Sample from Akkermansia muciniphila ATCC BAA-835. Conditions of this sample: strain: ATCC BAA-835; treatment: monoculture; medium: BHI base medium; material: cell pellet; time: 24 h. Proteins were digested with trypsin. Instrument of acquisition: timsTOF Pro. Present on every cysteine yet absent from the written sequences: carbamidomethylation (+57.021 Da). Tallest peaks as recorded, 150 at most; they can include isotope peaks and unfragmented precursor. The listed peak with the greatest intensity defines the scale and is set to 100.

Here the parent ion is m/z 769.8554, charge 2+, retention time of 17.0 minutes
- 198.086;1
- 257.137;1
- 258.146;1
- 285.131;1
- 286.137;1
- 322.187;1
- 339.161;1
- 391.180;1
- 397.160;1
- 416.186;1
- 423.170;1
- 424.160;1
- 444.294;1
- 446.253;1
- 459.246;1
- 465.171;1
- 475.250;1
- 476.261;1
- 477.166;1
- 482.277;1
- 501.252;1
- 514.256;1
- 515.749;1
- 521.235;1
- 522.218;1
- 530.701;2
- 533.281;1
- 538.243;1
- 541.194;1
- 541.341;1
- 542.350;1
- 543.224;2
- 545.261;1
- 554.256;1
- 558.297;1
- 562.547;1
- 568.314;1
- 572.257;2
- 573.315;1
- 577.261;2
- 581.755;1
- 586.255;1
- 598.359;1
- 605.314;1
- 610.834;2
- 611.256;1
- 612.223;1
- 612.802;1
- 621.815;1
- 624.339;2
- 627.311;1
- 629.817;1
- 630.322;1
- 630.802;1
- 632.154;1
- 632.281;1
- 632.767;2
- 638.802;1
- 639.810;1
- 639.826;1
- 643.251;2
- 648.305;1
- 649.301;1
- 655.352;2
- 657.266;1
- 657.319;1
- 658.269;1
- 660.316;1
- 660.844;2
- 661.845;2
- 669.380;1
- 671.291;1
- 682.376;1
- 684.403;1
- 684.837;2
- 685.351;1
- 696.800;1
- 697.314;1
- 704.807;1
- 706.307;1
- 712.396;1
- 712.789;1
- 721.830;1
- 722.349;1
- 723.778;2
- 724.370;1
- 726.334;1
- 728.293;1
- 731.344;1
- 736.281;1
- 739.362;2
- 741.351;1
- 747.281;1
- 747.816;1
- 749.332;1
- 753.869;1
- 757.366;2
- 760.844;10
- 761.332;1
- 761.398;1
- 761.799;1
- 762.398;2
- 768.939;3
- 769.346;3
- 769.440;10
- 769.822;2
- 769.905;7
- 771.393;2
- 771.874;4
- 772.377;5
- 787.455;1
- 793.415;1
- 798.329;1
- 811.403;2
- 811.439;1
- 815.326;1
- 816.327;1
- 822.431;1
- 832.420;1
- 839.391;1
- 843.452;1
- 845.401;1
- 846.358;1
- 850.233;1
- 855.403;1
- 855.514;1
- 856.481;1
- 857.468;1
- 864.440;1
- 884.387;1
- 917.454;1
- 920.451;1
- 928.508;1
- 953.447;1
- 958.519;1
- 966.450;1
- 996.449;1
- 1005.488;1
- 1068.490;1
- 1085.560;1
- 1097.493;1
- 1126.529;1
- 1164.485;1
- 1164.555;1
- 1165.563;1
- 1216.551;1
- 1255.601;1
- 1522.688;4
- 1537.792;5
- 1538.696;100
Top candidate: HFEENASPASFFR (prob. 0.90)
Modifications: none
Chemical formula: C70H95N19O21
Monoisotopic mass: 1537.6950 Da
Error: +0.8 ppm
Explained intensity: 41%
Taxon: Akkermansia muciniphila
Stretches of unproven order: H1-F2, P8-F11, F12-R13
Assigned peaks:
- 257.137: a2
- 285.131: b2
- 322.187: y2
- 543.224: b4
- 554.256: y10-H2O++
- 657.266: b5
- 658.269: b5 iso1
- 724.370: y6
- 728.293: b6
- 760.844: prec-H2O++
- 761.332: prec-NH3++
- 811.403: y7
- 815.326: b7
- 864.440: y8-H2O
- 1538.696: prec